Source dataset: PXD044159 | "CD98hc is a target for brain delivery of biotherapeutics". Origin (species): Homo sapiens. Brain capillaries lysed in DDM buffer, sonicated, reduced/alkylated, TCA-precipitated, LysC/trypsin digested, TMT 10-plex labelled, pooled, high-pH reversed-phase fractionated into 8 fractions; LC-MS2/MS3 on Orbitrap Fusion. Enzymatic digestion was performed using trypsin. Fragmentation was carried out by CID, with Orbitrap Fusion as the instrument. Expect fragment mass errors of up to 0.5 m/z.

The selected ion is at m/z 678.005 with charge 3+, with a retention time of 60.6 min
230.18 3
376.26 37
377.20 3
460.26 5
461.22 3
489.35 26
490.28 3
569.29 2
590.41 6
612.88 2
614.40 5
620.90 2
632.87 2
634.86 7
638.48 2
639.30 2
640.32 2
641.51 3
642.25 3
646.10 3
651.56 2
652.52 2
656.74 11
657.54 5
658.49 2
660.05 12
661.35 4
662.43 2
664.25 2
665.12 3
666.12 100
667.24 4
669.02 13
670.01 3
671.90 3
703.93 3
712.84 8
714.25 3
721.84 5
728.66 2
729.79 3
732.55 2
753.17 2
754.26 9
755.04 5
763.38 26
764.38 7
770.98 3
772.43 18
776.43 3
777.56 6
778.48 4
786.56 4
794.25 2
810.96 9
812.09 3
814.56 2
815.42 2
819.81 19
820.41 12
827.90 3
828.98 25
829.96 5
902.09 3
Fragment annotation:
230.18 b2
376.26 y1
377.20 y1 isotope
489.35 y2
490.28 y2 isotope
569.29 b10++
590.41 y3
763.38 b14-H2O++
772.43 b14++
819.81 b15-H2O++
828.98 b15++
902.09 y14++
Sequence: NDGSAERPYFMSSTLK(+229.16) (firm)
Modified residues: a TMT 6/10/11-plex tag on K16; Formula: C85[13C]4H139N22[15N]O29S; Calculated monoisotopic mass: 2030.9934 Da; Cleavages seen: 5 of 15; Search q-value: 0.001; Protein match: Choline transporter-like protein 2 (SLC44A2, Q8IWA5); Protein positions: 678-693; Taxon: Homo sapiens; Observed mass: 2030.993 Da; Residues whose order the peaks leave open: N1-D2, G3-F10, M11-S13